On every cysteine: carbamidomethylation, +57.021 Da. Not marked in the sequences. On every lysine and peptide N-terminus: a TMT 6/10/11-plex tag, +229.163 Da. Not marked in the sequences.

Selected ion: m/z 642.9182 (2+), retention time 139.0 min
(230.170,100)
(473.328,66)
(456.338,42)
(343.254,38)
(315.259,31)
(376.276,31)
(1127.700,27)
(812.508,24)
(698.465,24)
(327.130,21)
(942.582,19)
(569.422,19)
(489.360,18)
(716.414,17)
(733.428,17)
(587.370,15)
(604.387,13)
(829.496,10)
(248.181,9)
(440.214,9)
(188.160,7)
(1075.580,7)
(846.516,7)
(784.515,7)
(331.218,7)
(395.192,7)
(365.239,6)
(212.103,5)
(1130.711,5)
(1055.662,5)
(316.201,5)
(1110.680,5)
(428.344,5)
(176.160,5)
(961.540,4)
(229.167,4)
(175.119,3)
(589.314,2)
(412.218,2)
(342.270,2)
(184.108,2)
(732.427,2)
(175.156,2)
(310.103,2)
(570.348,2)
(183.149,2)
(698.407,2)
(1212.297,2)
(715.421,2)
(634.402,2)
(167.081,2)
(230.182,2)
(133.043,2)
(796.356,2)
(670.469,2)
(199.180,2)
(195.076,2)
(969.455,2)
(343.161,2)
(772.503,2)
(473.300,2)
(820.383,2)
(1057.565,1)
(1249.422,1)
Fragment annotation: 376.276: y1, 473.328: y2, 587.370: y3, 716.414: y4, 829.496: y5, 942.582: y6, 343.254: b1, 456.338: b2, 569.422: b3, 698.465: b4, 812.508: b5, 570.348: y3-NH3, 698.407: y4-H2O, 315.259: a1, 428.344: a2, 670.469: a4, 784.515: a5, 634.402: prec-NH3^2, 184.108: internal NP-CO, 212.103: internal NP, 230.170: cleaved tag
Possible sequences:
  LLLENPK, 0.65
  ILIENPK, 0.30
The sequence fits with Ile and with Leu.
Measured neutral mass: 1283.822 Da

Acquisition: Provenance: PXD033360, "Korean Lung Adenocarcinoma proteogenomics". Sample source (organism): Homo sapiens. Proteins were subjected to digestion with trypsin. Instrument: Q Exactive, HCD.